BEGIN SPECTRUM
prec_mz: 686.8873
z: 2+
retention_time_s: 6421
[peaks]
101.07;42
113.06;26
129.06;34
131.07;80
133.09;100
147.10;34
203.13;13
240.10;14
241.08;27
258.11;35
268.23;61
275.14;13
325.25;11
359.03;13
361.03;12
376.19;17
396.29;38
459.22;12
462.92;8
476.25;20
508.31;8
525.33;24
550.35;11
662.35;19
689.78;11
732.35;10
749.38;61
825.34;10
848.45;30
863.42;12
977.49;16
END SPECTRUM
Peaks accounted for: 101.07 -> Imm-Q, 268.23 -> b1, 396.29 -> b2, 459.22 -> y4-17, 476.25 -> y4, 508.31 -> b3-17, 525.33 -> b3, 662.35 -> y6, 732.35 -> y7-17, 749.38 -> y7, 848.45 -> y8, 977.49 -> y9
First choice: [Myristoyl]-GQEVSSVNNTK
P(correct): 0.85
Also possible: other (0.15)
Formula: C60H105N15O21
Species: Plasmodium falciparum
Residues whose order the peaks leave open: S6-V7, N8-K11

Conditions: This sample is of Plasmodium falciparum 3D7 origin. Formaldehyde cross-linked ring-stage parasites, nuclear chromatin sonicated, anti-HA immunoprecipitation of dCas9-3HA, on-bead trypsin/LysC digestion, C18 StageTip desalting; nanoLC-MS/MS data-dependent label-free on Q Exactive HF-X. Sample details: strain: 3D7. The digest was prepared with trypsin. Recorded with HCD fragmentation (instrument: Q Exactive HF-X).